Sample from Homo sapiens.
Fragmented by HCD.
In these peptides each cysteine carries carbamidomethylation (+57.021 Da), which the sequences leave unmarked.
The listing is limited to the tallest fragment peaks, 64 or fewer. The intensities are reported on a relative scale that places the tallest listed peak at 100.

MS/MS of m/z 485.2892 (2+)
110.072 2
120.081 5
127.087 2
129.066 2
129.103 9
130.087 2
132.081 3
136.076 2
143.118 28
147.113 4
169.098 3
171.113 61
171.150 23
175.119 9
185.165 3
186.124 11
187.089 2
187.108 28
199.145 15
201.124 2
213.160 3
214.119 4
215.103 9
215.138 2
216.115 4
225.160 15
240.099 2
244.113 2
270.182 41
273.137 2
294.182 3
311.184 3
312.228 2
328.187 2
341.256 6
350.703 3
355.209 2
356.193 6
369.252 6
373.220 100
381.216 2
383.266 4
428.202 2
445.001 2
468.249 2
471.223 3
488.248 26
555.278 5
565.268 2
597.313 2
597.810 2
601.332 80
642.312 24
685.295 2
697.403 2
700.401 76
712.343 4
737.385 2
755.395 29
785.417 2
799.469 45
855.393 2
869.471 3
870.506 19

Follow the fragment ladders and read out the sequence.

Precursor m/z 485.2892 at 2+ works out to 968.564 Da neutral mass.

y ladder, starting at 19.018 for water plus a proton, read from the C-terminus:
y1 175.119: +156.101 = R
y3 373.220: +198.101 = possibly P + T (order not shown)
y4 488.248: +115.028 = D
y5 601.332: +113.084 = L/I
y6 700.401: +99.069 = V
y7 799.469: +99.068 = V
y8 870.506: +71.037 = A
The last y ion falls 99.07 short of MH+, which corresponds to V

b series (read from the N-terminus; start 1.007, a proton):
b2 171.113: +170.106 = possibly A + V, or G + L/I (order not shown)
b3 270.182: +99.069 = V
b4 369.252: +99.070 = V

Reading, N- to C-terminus: VAVVLD[gap 198.101]R (unresolved stretches are given as masses). L stands for leucine or isoleucine, which have the same mass.

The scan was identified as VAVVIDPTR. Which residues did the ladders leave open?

198.101 Da is PT, whose residues add up to 198.100.
Its calculated mass is 968.565 Da, and the precursor gives 968.564.

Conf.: almost certain
Ion assignments:
143.118: a2
171.113: b2
171.150: internal VV-CO
175.119: y1
185.165: internal VI-CO
199.145: internal VV
213.160: internal VI
270.182: b3
312.228: internal VVI
328.187: internal VID
341.256: a4
350.703: y6++
355.209: y3-H2O
356.193: y3-NH3
369.252: b4
373.220: y3
383.266: internal AVVI
471.223: y4-NH3
488.248: y4
601.332: y5
700.401: y6
799.469: y7
870.506: y8